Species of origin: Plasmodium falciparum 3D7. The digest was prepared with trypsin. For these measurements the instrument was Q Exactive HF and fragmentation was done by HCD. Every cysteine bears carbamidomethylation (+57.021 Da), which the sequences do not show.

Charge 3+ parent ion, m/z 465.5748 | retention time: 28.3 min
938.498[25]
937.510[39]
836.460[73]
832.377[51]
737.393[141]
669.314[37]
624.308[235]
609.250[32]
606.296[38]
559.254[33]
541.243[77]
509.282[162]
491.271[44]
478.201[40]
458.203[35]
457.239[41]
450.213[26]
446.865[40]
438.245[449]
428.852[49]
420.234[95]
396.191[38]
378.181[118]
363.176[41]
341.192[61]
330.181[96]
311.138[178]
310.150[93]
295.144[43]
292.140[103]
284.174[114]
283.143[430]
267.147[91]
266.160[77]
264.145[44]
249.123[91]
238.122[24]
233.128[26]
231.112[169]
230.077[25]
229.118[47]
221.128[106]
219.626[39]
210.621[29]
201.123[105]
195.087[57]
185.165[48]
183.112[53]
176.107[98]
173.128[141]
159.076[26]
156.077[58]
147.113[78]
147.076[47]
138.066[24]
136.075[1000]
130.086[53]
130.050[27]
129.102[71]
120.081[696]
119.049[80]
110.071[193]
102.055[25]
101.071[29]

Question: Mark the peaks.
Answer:
147.11: y1
284.17: y2
341.19: y3
438.25: y4
219.63: y4^2
509.28: y5
624.31: y6
737.39: y7
836.46: y8
937.51: y9
311.14: b2
458.20: b3
559.25: b4
129.10: y1-H2O
130.09: y1-NH3
266.16: y2-H2O
267.15: y2-NH3
420.23: y4-H2O
606.30: y6-H2O
541.24: b4-H2O
283.14: a2
173.13: int(TV-CO)
183.11: int(TV-H2O)
195.09: int(GH)
201.12: int(TV)
221.13: int(FT-CO)
229.12: int(ID)
231.11: int(FT-H2O)
249.12: int(FT)
292.14: int(PGH)
295.14: int(FF)
363.18: int(APGH)
378.18: int(FFT-H2O)
396.19: int(FFT)
110.07: Imm-H
120.08: Imm-F
136.08: Imm-Y

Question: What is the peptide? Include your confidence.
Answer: YFFTVIDAPGHK
Estimated confidence: 99%

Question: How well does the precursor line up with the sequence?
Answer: That is an error of -0.3 ppm, since the calculated m/z is 465.5750.